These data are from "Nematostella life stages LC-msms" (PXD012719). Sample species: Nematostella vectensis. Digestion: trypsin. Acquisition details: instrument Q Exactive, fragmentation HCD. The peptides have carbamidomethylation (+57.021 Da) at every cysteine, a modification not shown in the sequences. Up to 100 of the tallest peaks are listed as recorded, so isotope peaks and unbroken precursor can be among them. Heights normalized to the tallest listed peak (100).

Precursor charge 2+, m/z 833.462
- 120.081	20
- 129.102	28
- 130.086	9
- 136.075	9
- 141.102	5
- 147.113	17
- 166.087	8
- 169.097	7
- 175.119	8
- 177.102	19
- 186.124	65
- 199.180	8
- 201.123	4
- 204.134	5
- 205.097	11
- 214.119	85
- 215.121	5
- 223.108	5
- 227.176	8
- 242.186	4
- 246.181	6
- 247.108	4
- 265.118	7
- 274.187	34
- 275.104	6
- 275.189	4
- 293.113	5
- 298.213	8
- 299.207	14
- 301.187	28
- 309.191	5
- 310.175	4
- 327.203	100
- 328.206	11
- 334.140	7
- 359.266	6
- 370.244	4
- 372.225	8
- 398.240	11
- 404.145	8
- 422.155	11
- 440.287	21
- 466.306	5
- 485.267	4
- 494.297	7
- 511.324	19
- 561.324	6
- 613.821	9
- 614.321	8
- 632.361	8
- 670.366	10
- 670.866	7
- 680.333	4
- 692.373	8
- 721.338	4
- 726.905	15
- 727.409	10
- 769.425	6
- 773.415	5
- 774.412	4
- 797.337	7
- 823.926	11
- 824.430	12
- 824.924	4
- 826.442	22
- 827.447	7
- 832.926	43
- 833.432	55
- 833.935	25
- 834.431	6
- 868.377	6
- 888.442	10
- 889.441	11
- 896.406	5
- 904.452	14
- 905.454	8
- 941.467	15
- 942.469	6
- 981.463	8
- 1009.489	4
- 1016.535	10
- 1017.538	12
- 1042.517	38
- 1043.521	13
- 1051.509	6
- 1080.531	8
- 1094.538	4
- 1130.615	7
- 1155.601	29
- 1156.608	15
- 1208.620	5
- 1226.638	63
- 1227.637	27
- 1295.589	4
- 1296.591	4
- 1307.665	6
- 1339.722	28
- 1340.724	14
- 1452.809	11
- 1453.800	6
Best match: NVLIALTDGHASDLVK, 0.99
Mods: none; Elemental formula: C73H124N20O24; Monoisotopic mass: 1664.9097 Da; Share of listed intensity explained: 60%; Cleavages seen: 13 of 15; Precursor neutral mass: 1664.909 Da
Annotation: y1-18 = 129.102, y1-17 = 130.086, y1 = 147.113, a2 = 186.124, LI-28 internal = 199.180, b2 = 214.119, b2 13C = 215.121, LI internal = 227.176, y2 = 246.181, LIA internal = 298.213, a3 = 299.207, b3-18 = 309.191, b3-17 = 310.175, b3 = 327.203, b3 13C = 328.206, y3 = 359.266, b4 = 440.287, b5-17 = 494.297, b5 = 511.324, y5 = 561.324, y12^2+ = 613.821, y12^2+ 13C = 614.321, y6 = 632.361, y13^2+ = 670.366, y13^2+ 13C = 670.866, y14^2+ = 726.905, y14^2+ 13C = 727.409, y7 = 769.425, y8 = 826.442, y8 13C = 827.447, y9 = 941.467, y9 13C = 942.469, b10-17 = 1017.538, y10 = 1042.517, y10 13C = 1043.521, y11 = 1155.601, y11 13C = 1156.608, y12-18 = 1208.620, y12 = 1226.638, y12 13C = 1227.637, b13 = 1307.665, y13 = 1339.722, y13 13C = 1340.724, y14 = 1452.809